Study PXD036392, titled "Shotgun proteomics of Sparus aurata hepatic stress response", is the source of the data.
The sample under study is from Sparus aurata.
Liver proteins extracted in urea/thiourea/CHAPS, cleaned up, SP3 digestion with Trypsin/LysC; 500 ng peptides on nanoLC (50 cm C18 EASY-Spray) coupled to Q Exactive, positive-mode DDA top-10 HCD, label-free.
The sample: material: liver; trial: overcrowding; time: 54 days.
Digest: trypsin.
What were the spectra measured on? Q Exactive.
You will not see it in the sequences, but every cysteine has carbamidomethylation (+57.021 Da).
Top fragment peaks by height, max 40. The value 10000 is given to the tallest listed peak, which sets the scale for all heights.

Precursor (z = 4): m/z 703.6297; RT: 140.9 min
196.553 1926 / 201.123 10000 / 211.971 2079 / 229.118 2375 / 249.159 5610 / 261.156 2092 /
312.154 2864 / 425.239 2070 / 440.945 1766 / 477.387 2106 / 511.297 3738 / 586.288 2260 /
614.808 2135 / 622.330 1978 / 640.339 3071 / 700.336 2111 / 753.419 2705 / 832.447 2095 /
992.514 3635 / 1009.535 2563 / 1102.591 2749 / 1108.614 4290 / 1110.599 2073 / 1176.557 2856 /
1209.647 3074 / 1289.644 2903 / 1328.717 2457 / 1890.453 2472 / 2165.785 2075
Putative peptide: SLISVRNENTFLDLTVQQIEHLNK (confidence 90%)
Formula: C123H203N35O40
Intensity explained: 47%
Backbone bonds with an ion: 8 of 23
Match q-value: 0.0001
From protein: UTP--glucose-1-phosphate uridylyltransferase (UGP2, A0A671TYX6)
Protein positions: 142-165
Taxon: Sparus aurata
Observed mass: 2810.490 Da
Residues whose order the peaks leave open: S1-L2, I3-L14, H21-L22, N23-K24
Fragment matches:
b2 201.123
int(LD) 229.118
y2 261.156
y4 511.297
y5-H2O 622.330
y5 640.339
y6 753.419
y8-NH3 992.514
y8 1009.535
y9 1108.614
y10 1209.647